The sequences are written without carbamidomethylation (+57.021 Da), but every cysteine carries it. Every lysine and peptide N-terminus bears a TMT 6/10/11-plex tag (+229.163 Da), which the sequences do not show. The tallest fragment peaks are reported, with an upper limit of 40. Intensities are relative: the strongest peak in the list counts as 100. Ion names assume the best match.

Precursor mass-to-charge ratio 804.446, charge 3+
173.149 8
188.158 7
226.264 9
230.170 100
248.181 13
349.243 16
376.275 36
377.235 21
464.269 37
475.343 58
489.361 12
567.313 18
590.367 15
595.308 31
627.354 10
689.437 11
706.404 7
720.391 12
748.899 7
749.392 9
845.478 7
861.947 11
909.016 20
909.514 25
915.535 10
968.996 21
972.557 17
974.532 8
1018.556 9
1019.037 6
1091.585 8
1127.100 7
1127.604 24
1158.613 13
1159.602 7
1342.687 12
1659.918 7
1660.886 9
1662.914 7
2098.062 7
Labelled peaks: 376.28: y1, 475.34: y2, 590.37: y3, 689.44: y4, 915.54: y6, 972.56: y7, 1158.61: y9, 909.02: y13^2+, 974.53: y14^2+, 377.24: b1, 464.27: b2, 595.31: b3, 749.39: b5, 627.35: b7^2+, 720.39: b9^2+, 748.90: b10^2+, 861.95: b12^2+, 969.00: b14^2+, 349.24: a1, 567.31: a3, 230.17: whole tag, 909.51: y13^2+ isotope
Peptide matches:
1) FSMPGFKGEGPEVDVK, almost certain
Mods: only the fixed ones
Share of listed intensity explained: 75%
From protein: Neuroblast differentiation-associated protein AHNAK (AHNAK, Q09666)
Location: 1390-1405
Protein's organism: Homo sapiens
Order not shown by the fragments: P4-G5, F6-K7, G8-E9, P11-E12

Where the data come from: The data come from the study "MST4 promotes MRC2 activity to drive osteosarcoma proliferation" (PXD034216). The sample is from Homo sapiens. Sample details: strain: SaOS-2; material: osteosarcoma cells; tmt mix: MST4 overexpression and empty vector control, three replicates each. Digestion enzyme: trypsin. The mass spectrometer used was Orbitrap Fusion, with HCD as the fragmentation method.